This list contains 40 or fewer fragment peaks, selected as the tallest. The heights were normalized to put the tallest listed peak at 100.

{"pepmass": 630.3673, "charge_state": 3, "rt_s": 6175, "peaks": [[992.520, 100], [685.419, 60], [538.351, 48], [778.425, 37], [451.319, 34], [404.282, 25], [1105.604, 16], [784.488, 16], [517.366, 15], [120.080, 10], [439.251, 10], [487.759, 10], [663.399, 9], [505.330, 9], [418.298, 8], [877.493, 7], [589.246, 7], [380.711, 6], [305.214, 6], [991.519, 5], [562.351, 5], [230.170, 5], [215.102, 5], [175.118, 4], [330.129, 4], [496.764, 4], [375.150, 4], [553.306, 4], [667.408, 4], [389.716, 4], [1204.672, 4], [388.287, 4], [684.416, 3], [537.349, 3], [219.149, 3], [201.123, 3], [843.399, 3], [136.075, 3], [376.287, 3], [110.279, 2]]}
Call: [+304.2071]-VTGTDVDIVFSK[+304.2071]
Certainty: 0.99
Modifications: a TMTpro tag on the N-terminus and a TMTpro tag on K12 | Formula: C73[13C]14H143N15[15N]4O26 | Share of listed intensity explained: 79% | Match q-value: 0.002 | From protein: Tubulin polymerization-promoting protein family member 3 (TPPP3, Q9BW30) | Position in protein: 50-61 | Neutral mass: 1888.080 Da | Peptide ends: one end was not made by the enzyme
Fragment assignments: imm F at 120.080, int. DV at 215.102, cleaved tag at 305.214, int. DVD at 330.129, int. TGTD at 375.150, a1 at 376.287, b1 at 404.282, y1 at 451.319, b2 at 505.330, y2 at 538.351, b3 at 562.351, b4 at 663.399, y3-H2O at 667.408, y3 at 685.419, b5 at 778.425, y4 at 784.488, b6 at 877.493, b7 at 992.520, b8 at 1105.604, b9 at 1204.672

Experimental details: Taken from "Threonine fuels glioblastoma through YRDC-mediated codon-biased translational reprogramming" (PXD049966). Sampled organism(s): Homo sapiens. Conditions of this sample: strain: GSC456; material: glioblastoma stem cells; health: glioblastoma; fraction: 04. The peptides come from proteins digested with trypsin. How were the spectra acquired? On Orbitrap Fusion Lumos, using HCD.